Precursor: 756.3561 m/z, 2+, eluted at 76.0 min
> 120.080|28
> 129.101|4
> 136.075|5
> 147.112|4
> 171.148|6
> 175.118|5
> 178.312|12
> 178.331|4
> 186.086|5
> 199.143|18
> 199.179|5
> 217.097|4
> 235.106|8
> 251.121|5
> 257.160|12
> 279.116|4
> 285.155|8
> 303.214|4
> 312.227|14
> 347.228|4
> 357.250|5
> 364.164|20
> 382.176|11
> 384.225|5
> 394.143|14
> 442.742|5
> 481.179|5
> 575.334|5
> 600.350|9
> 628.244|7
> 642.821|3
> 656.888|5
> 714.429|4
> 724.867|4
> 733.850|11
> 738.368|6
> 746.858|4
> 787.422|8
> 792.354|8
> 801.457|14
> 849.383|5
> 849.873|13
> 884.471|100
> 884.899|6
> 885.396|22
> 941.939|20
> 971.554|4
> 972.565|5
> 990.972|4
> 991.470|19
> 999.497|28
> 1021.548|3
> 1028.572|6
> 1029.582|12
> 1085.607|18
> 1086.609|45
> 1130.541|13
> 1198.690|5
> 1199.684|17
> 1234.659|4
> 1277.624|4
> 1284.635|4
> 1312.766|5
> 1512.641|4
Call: FSFMDPPDVESIK
How sure: 99%
PTMs: none
Bonds covered: 8 of 12
Neutral mass: 1510.698 Da
Order not fixed by the main ion series: F1-S2, P7-D8, V9-E10, S11-I12
Peak identities: 147.112 -> y1, 347.228 -> y3, 575.334 -> y5, 787.422 -> y7, 884.471 -> y8, 442.742 -> y8++, 999.497 -> y9, 1130.541 -> y10, 1277.624 -> y11, 235.106 -> b2, 382.176 -> b3, 628.244 -> b5, 129.101 -> y1-H2O, 217.097 -> b2-H2O, 364.164 -> b3-H2O, 394.143 -> int. FMD, 481.179 -> int. SFMD, 120.080 -> immonium F

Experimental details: Organisms in this study: Yarrowia lipolytica and Rhodotorula toruloides. Conditions of this sample: strain: IFO0880; material: cells; method: label-free data-dependent acquisition, Orbitrap Fusion Lumos. The enzyme used for digestion was trypsin. Which fragmentation method? HCD.